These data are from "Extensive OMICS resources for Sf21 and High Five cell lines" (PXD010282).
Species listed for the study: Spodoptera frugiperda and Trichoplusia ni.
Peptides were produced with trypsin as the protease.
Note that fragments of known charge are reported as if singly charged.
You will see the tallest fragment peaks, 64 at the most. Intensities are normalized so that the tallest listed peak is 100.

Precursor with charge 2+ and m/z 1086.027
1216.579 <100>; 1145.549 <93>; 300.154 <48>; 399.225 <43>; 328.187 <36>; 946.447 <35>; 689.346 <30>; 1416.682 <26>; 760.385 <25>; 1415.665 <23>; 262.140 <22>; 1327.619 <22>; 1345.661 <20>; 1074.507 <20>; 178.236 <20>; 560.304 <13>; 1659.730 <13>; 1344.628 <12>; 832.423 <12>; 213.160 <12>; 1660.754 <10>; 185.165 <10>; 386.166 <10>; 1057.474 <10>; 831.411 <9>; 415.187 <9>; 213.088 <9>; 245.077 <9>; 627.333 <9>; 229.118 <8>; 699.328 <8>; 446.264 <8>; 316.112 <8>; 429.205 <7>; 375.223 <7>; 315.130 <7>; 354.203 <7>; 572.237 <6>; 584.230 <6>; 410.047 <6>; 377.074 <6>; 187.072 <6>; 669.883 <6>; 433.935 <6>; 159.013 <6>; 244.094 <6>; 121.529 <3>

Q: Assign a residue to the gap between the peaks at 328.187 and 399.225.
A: A difference of 71.038 is observed; it matches alanine (A), residue mass 71.037.

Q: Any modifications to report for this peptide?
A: No, none to report.

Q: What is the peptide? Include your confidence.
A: VLDALDEAQAAQDAAENAIDK
Match confidence: firm, 99%
Runners-up: none

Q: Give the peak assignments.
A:
a2+	185.165
internal DA	187.072
b2+	213.160
internal LD	229.118
internal QD	244.094
internal DE	245.077
y2+	262.140
internal LDA	300.154
internal AQD	315.130
internal DEA	316.112
b3+	328.187
y3+	375.223
internal AAQD	386.166
b4+	399.225
y4+	446.264
y5+	560.304
b6+	627.333
y6+	689.346
y14-H2O++	699.328
y7+	760.385
y8+	831.411
y9+	946.447
y10-NH3+	1057.474
y10+	1074.507
y11+	1145.549
y12+	1216.579
y13-NH3+	1327.619
y13+	1344.628
y14+	1415.665
y16+	1659.730

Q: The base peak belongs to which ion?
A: The peak at m/z 1216.579 is y12+: the last 12 residues (AAQDAAENAIDK), charge 1+.

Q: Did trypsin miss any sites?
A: Missed cleavages: none.

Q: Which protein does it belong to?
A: Laminin subunit beta-2 (LOC113508286, A0A7E5X3R8, Trichoplusia ni), residues 1590 to 1610.